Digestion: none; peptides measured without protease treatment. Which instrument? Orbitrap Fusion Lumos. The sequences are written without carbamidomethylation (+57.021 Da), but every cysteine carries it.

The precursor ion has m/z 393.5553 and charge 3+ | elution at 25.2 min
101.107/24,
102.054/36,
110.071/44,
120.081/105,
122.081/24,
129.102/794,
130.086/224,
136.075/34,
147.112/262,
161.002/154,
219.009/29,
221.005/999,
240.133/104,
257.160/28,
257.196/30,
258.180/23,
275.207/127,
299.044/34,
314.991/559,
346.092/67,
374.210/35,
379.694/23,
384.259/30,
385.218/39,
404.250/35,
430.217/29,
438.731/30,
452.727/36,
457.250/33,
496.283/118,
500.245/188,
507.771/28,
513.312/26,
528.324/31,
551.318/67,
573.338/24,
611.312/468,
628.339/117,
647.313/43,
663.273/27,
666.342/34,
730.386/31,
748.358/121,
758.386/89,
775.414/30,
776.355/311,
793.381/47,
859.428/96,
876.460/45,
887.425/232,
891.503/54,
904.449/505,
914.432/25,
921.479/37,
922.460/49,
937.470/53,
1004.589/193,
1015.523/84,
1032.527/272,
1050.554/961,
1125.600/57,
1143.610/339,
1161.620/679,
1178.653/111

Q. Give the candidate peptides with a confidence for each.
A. KLRDDFEKK 99%

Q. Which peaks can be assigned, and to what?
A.
ion	m/z
a1	101.11
Imm-E	102.05
Imm-F	120.08
y1-H2O	129.10
y1-NH3	130.09
y1	147.11
b4(2+)	257.16
y2-H2O	257.20
y2-NH3	258.18
y2	275.21
b6-NH3(2+)	379.69
int(LRD)	385.22
y3	404.25
b7(2+)	452.73
b4-NH3	496.28
int(LRDD)	500.25
b8-H2O(2+)	507.77
b4	513.31
y4	551.32
b5-NH3	611.31
b5	628.34
y5	666.34
b6-NH3	758.39
b6	775.41
a7	876.46
b7-NH3	887.43
b7	904.45
y7	937.47
b8-NH3	1015.52
y8	1050.55
p	1178.65

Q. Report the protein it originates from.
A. Thyroid hormone receptor-associated protein 3 (THRAP3, Q9Y2W1), residues 413 to 421.